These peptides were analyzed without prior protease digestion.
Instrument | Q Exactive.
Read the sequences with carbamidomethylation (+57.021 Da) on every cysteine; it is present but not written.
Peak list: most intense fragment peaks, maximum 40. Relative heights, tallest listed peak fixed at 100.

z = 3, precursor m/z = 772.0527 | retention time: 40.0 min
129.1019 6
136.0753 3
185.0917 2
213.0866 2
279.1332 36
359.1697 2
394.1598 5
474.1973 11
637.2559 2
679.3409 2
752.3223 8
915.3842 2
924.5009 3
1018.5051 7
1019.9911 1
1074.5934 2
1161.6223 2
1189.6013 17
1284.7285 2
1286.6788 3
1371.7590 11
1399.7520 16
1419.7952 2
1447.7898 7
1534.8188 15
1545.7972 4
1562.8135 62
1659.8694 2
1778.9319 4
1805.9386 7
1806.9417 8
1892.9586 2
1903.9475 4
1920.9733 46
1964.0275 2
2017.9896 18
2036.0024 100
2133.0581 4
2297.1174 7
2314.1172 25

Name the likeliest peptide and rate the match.
DGKRVPRDAGHPLYPFNDPY
Confidence: very high, 99%
Alternatives: none found

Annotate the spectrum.
279.1332 [y2+]; 394.1598 [y3+]; 752.3223 [y6+]; 915.3842 [y7+]; 924.5009 [b8+]; 1286.6788 [b12+]; 1399.7520 [b13+]; 1562.8135 [b14+]; 1659.8694 [b15+]; 1806.9417 [b16+]; 1920.9733 [b17+]; 2036.0024 [b18+]; 1018.5051 [b18++]; 2133.0581 [b19+]; 637.2559 [y5-H2O+]; 1545.7972 [b14-NH3+]; 1903.9475 [b17-NH3+]; 2017.9896 [b18-H2O+]; 1371.7590 [a13+]; 1534.8188 [a14+]; 1778.9319 [a16+]; 2314.1172 [precursor+]; 185.0917 [int. DP-CO]; 213.0866 [int. DP]; 359.1697 [int. PFN]; 474.1973 [int. PFND]; 136.0753 [immonium Y]

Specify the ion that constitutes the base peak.
m/z 2036.0024 is due to b18+, that is, the first 18 residues (DGKRVPRDAGHPLYPFND), charge 1+.

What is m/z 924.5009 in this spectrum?
m/z 924.5009 is identified as b8+, representing the first 8 residues (DGKRVPRD), charge 1+.

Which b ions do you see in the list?
b8, b12, b13, b14, b15, b16, b17, b18 and b19.

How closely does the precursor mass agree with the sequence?
By calculation the m/z is 772.0503, which means an error of +3.1 ppm.